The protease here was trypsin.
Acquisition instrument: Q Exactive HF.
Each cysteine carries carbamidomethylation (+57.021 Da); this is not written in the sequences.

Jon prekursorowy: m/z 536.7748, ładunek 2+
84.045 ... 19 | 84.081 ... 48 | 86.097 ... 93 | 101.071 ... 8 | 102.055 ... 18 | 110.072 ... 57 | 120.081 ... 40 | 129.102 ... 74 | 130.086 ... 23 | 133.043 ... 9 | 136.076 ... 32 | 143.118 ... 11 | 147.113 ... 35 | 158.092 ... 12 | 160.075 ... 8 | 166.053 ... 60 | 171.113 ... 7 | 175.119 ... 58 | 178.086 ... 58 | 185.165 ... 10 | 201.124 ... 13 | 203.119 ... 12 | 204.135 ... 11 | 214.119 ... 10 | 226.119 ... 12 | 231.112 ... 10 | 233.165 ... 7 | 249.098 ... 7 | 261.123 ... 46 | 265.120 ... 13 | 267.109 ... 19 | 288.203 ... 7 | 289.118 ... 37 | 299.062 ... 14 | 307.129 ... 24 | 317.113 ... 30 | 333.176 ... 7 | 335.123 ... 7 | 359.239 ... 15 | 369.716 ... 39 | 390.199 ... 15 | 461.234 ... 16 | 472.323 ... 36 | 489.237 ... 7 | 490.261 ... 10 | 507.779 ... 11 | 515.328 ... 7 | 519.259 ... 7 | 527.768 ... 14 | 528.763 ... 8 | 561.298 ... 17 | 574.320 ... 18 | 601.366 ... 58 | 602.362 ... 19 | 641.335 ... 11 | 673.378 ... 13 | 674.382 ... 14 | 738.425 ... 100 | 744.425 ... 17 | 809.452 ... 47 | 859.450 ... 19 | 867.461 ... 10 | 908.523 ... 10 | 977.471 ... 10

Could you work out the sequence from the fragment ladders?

From precursor m/z 536.7748 and charge 2+, the neutral mass comes to 1071.535 Da.

y ions: C-terminus first, starting mass water plus a proton (19.018):
y1 175.119: +156.101 = R
y2 288.203: +113.084 = L/I
y3 359.239: +71.036 = A
y4 472.323: +113.084 = L/I
y5 601.366: +129.043 = E
y6 738.425: +137.059 = H
y7 867.461: +129.036 = E
From the final y ion to the full peptide (MH+): 205.08 = Y with the terminal +42.01

The peptide in the match is [Acetyl]-YEHELALR, at 1071.535 Da by calculation. These steps cannot tell L from I.

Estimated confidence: fairly confident, 85%
Ion assignments: 84.045 (Imm-E-H2O) | 86.097 (Imm-L/I) | 102.055 (Imm-E) | 110.072 (Imm-H) | 136.076 (Imm-Y) | 158.092 (y1-NH3) | 175.119 (y1) | 178.086 (a1) | 249.098 (internal EH-H2O) | 267.109 (internal EH) | 288.203 (y2) | 307.129 (a2) | 317.113 (b2-H2O) | 335.123 (b2) | 359.239 (y3) | 369.716 (y6 2+) | 472.323 (y4) | 527.768 (precursor-H2O 2+) | 601.366 (y5) | 738.425 (y6) | 867.461 (y7)